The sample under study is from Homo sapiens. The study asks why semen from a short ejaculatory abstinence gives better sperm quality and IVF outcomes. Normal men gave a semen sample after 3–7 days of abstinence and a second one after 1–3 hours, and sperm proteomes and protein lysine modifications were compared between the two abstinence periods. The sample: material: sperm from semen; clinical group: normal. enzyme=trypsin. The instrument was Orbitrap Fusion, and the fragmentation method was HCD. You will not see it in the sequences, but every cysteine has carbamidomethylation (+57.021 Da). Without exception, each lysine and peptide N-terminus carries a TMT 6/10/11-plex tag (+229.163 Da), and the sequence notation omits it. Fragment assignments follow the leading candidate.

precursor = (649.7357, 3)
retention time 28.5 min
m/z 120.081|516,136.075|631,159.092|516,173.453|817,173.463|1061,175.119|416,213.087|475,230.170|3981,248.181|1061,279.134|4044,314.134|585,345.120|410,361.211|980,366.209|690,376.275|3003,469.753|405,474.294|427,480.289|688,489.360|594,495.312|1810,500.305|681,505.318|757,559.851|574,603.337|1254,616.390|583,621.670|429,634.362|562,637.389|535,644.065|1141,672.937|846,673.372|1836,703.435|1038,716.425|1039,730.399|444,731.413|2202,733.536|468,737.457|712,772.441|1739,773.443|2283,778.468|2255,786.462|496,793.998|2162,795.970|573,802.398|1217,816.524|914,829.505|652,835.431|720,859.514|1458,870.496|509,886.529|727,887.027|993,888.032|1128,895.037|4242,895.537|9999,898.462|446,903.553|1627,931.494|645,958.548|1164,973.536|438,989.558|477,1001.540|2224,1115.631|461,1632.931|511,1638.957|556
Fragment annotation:
230.170 → intact tag
376.275 → y(1)
793.998 → y(9)^2
603.337 → b(3)
958.548 → b(6)
644.065 → prec-NH3^3
716.425 → b(4)
361.211 → b(1)
672.937 → y(7)^2
737.457 → y(8)^2
829.505 → b(5)
616.390 → y(6)^2
559.851 → y(5)^2
786.462 → b(9)^2
733.536 → y(2)
474.294 → b(2)
Top candidate: MLEILEQQKK [confident, 99%]
Modifications: only the fixed ones
Molecular formula: C79[13C]12H158N17[15N]3O23S
Theoretical neutral mass: 1946.1843 Da
Bonds covered: 8 of 9
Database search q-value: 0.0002
Stretches of unproven order: none